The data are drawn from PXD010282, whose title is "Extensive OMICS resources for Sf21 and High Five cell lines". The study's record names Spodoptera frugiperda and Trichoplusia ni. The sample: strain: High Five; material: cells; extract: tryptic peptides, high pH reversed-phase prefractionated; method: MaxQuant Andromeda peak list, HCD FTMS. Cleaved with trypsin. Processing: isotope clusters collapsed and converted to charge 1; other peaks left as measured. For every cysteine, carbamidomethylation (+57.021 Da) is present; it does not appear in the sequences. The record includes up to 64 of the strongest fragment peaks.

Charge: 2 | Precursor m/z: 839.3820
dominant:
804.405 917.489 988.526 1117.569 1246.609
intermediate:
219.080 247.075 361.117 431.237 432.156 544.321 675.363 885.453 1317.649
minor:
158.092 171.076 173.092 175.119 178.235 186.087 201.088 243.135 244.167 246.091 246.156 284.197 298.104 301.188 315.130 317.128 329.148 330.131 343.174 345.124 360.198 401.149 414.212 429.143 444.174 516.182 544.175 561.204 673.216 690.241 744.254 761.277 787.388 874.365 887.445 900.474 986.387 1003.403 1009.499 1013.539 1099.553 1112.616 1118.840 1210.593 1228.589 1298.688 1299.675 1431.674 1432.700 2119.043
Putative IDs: {"DMNAEEALEMLANAR": 0.99}
Theoretical neutral mass: 1676.7498 Da
Matched intensity: 84%
Backbone bonds with an ion: 13 of 14
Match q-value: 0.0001
From protein: Protein Gawky isoform X1 (LOC113492080, A0A7E5VA61)
Protein positions: 760-774
Neutral mass: 1676.749 Da
Assigned peaks: {"175.119": "y(1)", "246.156": "y(2)", "360.198": "y(3)", "431.237": "y(4)", "544.321": "y(5)", "675.363": "y(6)", "804.405": "y(7)", "917.489": "y(8)", "988.526": "y(9)", "1117.569": "y(10)", "1246.609": "y(11)", "1317.649": "y(12)", "247.075": "b(2)", "361.117": "b(3)", "432.156": "b(4)", "690.241": "b(6)", "761.277": "b(7)", "874.365": "b(8)", "1003.403": "b(9)", "158.092": "y(1)-NH3", "343.174": "y(3)-NH3", "414.212": "y(4)-NH3", "1099.553": "y(10)-H2O", "544.175": "b(5)-NH3", "673.216": "b(6)-NH3", "744.254": "b(7)-NH3", "986.387": "b(9)-NH3", "219.080": "a(2)", "173.092": "internal-AE-CO", "186.087": "internal-NA", "201.088": "internal-AE", "243.135": "internal-LE", "246.091": "internal-MN", "315.130": "internal-NAE", "317.128": "internal-MNA", "330.131": "internal-AEE", "444.174": "internal-NAEE"}